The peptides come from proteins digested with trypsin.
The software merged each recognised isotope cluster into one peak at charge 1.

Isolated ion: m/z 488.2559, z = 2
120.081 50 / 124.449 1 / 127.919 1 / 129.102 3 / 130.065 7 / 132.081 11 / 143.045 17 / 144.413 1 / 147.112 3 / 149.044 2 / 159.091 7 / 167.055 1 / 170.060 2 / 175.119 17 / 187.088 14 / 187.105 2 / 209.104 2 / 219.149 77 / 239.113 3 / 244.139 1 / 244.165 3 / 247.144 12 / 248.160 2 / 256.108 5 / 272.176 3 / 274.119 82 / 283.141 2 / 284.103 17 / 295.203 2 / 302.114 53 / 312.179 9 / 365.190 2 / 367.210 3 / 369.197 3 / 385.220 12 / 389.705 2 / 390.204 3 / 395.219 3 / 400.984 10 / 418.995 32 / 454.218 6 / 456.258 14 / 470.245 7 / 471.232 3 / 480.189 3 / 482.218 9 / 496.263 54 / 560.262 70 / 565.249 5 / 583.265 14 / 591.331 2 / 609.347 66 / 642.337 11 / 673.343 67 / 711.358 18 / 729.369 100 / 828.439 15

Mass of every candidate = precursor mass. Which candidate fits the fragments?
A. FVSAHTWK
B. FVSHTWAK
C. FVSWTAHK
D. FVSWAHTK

(D)
Series b and y, matched ions: 6 for A, 7 for B, 7 for C and 9 for D.

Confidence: 0.99
Explained peaks: 729.37 y6 | 219.15 a2 | 120.08 imm. F | 711.36 y6-H2O | 828.44 y7 | 456.26 y4 | 385.22 y3 | 247.14 b2 | 642.34 y5 | 482.22 int SWAH | 159.09 imm. W | 367.21 y3-H2O | 129.10 y1-H2O | 147.11 y1 | 248.16 y2 | 365.19 y6++